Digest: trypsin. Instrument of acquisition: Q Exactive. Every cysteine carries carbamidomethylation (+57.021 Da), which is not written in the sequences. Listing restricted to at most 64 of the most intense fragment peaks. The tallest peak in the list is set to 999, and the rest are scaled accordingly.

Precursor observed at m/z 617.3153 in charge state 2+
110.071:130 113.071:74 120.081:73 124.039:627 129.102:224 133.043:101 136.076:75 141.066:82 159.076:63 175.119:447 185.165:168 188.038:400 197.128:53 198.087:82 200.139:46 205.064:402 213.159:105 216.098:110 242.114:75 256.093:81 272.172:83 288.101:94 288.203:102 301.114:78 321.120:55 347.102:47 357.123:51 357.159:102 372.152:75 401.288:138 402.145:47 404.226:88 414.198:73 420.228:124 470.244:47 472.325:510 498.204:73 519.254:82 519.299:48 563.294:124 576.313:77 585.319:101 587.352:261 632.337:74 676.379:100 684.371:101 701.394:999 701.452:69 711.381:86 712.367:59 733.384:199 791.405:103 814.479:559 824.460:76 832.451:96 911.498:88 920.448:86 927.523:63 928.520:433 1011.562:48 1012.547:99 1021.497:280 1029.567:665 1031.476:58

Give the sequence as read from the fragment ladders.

The precursor, m/z 617.3153 with charge state 2+, has neutral mass 1232.616 Da.

Here is the y series, read from the C-terminus and starting from water plus a proton (19.018):
y1 175.119: +156.101 = R
y2 288.203: +113.084 = L/I
y3 401.288: +113.085 = L/I
y4 472.325: +71.037 = A
y5 587.352: +115.027 = D
y6 701.394: +114.042 = N
y7 814.479: +113.085 = L/I
y8 928.520: +114.041 = N
y9 1029.567: +101.047 = T
Gap from the last y ion to MH+: 204.06 = possibly G + M(+15.99) (order not shown)

That gives {204.06}TNLNDALLR; these steps do not settle the rest. I and L are not distinguished.

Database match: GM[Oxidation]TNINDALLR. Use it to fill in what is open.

The gap of 204.06 is GM[Oxidation], calculated 204.057.
The peptide's calculated mass is 1232.618 Da.

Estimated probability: 99%
Ions assigned: y6 701.39 | y9 1029.57 | y7 814.48 | y4 472.33 | y1 175.12 | y8 928.52 | b2 205.06 | y5 587.35 | y3 401.29 | internal TN 216.10 | y2 288.20 | prec-CH4SO^2 585.32 | y6-NH3 684.37 | y9-NH3 1012.55 | b3-H2O 288.10 | y8-NH3 911.50 | b2-CH4SO 141.07 | internal TN-H2O 198.09 | internal NDA 301.11 | b3-CH4SO 242.11 | internal INDA 414.20 | y9-H2O 1011.56 | b4-H2O 402.15
Probably co-isolated: VLTEDIYQPR [z=2] - b2 213.16 | y2 272.17 | y4 563.29 | y5 676.38 | y6 791.41 | y7 920.45 | y8 1021.50